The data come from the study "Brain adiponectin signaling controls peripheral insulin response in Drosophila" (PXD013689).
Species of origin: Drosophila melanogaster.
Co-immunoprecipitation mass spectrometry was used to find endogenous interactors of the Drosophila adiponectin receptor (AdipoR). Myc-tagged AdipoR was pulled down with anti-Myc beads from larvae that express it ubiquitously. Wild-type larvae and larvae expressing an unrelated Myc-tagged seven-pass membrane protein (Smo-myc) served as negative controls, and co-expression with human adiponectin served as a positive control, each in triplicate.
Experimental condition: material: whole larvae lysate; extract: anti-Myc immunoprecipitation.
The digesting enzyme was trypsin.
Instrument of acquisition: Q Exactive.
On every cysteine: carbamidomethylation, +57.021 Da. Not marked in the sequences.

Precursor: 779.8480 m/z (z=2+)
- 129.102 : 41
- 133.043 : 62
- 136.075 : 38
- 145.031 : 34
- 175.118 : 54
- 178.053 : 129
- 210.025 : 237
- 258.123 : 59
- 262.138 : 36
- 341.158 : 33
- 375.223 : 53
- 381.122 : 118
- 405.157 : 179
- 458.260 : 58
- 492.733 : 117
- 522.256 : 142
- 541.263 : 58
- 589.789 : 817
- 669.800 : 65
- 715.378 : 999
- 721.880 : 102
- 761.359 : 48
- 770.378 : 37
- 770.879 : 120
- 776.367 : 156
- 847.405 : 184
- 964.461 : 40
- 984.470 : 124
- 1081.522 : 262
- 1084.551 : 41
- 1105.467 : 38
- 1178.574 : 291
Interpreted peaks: imm(C(cam)) (133.04); imm(Y) (136.08); y1 (175.12); b3 (381.12); y10(2+) (492.73); y11(2+) (541.26); y12(2+) (589.79); y13(2+) (669.80); y8 (776.37); y9 (847.41); y10 (984.47); y11 (1081.52); y12 (1178.57)
Proposed peptide: YGCPPHAGGGIGMER (confidence 99%)
Modified residues: only the fixed ones
Explained intensity: 49%
From protein: Aspartate--tRNA ligase, cytoplasmic (AspRS, Q9XYM1)
Protein positions: 491-505